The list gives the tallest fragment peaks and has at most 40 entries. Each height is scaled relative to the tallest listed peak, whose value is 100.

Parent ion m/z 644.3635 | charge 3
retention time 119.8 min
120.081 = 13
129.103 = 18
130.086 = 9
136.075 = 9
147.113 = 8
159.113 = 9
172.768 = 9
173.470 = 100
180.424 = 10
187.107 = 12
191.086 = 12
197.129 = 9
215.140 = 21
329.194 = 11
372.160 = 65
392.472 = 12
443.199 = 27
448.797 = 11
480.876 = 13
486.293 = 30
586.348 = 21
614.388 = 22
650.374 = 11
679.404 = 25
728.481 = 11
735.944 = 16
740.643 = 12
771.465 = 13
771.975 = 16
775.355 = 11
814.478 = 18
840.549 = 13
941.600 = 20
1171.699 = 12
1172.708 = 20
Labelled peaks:
- y1 +K, 147.113
- y4 +PLE, 486.293
- y5 +K, 614.388
- y7 +LI, 840.549
- y8 +T, 941.600
- y10 +TE, 1171.699
- y10++, 586.348
- y12++ +SV, 679.404
- y13++ +L, 735.944
- y14++ +A, 771.465
- y1-H2O, 129.103
- y1-NH3, 130.086
- b3-H2O, 372.160
- b4-H2O, 443.199
- a2, 215.140
- int. SV-CO, 159.113
- int. SV, 187.107
Likeliest peptide: EIM(+15.99)ALSVTETLIKPLEK (confident)
Mods: oxidation on M3
Molecular formula: C86H151N19O28S
Monoisotopic mass: 1930.0697 Da
Explained intensity: 52%
Bonds covered: 9 of 16
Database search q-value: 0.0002
Source protein: Rho GTPase-activating protein 10 (ARHGAP10, A1A4S6)
Order not fixed by the main ion series: E1-M3, S6-V7, T8-E9, P14-E16

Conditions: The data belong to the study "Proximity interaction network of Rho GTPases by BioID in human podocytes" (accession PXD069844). Sample source (organism): Homo sapiens. Proteolysis was carried out with trypsin. Instrument: Orbitrap Fusion.